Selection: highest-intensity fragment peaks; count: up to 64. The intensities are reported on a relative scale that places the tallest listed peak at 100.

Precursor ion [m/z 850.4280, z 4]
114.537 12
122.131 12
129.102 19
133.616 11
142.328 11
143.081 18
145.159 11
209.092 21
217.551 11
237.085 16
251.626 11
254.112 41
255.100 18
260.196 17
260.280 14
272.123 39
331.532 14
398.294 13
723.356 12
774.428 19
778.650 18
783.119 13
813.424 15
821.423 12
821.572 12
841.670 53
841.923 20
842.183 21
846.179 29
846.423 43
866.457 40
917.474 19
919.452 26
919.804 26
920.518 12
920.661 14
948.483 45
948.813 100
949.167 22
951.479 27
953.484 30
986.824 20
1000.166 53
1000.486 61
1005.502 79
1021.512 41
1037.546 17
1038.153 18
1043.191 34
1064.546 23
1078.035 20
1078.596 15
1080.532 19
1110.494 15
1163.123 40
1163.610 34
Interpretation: [Acetyl]-QTIGNSC[Carbamidomethyl]GTIGLIHAVANNQDKLGFEDGSVLK [very likely]
Modified residues: acetylation on the N-terminus and carbamidomethylation on C7; Chemical formula: C145H236N42O50S; Precursor error: -3.2 ppm; Bonds covered: 10 of 31; Protein's organism: Homo sapiens; Stretches of unproven order: Q1-T2, G4-N5, S6-T9, G11-I13, H14-A15, V16-K22, G24-V30, L31-K32
Peak assignments:
y1-H2O	129.10
a1	143.08
b2-H2O	254.11
b2-NH3	255.10
y2	260.20
b2	272.12
y23+++	813.42
precursor-NH3++++	846.18
precursor-NH3++++ M+1	846.42
y17++	917.47
y27+++	948.48
y27+++ M+1	948.81
y9	951.48
y29+++	1005.50
y19++	1021.51
y30+++	1043.19
y10	1064.55
y22++	1163.12

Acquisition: In terms of species, the sample is from Homo sapiens. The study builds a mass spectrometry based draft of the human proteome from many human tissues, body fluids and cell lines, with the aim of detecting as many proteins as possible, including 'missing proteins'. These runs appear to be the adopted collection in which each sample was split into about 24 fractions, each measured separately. The proteins had been digested by trypsin. Fragment ions were generated by HCD.